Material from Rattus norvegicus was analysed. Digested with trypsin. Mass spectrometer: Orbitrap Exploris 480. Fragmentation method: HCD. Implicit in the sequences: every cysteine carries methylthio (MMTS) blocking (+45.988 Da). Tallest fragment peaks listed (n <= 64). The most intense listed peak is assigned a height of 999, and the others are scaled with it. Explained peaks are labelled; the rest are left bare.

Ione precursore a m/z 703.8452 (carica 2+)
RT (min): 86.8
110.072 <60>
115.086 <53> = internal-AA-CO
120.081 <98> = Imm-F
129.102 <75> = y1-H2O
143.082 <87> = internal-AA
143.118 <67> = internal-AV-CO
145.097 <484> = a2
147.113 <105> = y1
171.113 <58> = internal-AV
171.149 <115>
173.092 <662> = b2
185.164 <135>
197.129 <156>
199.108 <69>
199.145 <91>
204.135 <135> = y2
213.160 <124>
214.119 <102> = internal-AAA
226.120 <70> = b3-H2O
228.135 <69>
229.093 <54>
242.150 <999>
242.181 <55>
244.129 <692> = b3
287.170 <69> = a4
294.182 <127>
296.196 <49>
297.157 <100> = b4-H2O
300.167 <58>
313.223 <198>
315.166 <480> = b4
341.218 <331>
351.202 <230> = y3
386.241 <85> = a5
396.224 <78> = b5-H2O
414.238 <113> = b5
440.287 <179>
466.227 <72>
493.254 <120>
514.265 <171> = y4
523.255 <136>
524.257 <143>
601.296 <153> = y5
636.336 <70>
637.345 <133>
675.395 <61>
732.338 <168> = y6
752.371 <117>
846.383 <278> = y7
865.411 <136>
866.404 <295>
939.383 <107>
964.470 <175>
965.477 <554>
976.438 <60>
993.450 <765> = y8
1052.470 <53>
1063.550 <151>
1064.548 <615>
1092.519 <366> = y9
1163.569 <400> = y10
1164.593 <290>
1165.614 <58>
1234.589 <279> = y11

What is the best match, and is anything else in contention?
TAAAVFNMSYFGK
Reliability: confident
Likely also present: GALVVVNDLGGDFK, charge 2, m/z 702.38; its peaks: b3 242.150, y2 294.182, b4 341.218, b5 440.287, y4 466.227, y5 523.255, y6 636.336, y8 865.411, y9 964.470